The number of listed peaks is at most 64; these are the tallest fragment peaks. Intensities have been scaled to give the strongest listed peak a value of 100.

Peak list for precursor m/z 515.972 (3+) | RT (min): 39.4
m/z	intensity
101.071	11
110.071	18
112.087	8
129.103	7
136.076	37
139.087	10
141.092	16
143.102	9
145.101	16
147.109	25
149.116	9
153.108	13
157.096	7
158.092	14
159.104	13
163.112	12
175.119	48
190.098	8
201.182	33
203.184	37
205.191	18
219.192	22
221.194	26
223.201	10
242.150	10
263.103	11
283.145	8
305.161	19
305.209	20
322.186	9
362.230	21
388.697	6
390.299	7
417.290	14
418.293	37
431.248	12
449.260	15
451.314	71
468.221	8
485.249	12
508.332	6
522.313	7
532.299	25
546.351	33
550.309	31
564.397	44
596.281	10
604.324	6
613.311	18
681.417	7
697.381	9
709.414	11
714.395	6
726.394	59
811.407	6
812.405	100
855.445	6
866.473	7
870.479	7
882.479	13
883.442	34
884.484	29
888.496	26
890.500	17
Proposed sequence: [iTRAQ8plex]-GSTFDAVLK[iTRAQ8plex]
Est. probability: 0.99
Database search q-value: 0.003; Neutral mass: 1544.894 Da
Ion assignments: intact tag at 305.209, b1 at 362.230, b2-H2O at 431.248, b2 at 449.260, y1 at 451.314, a3 at 522.313, b3-H2O at 532.299, b3 at 550.309, y2 at 564.397, b4 at 697.381, b5 at 812.405, a6 at 855.445, b6 at 883.442

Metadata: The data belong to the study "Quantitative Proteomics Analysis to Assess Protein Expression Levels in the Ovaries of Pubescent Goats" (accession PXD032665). Organism of origin: Capra hircus. Recorded for this sample: strain: Anhui white goat; material: ovary; itraq mix: prepubertal and pubertal ovaries. Digestion of the proteins employed trypsin. Data acquired on Q Exactive HF.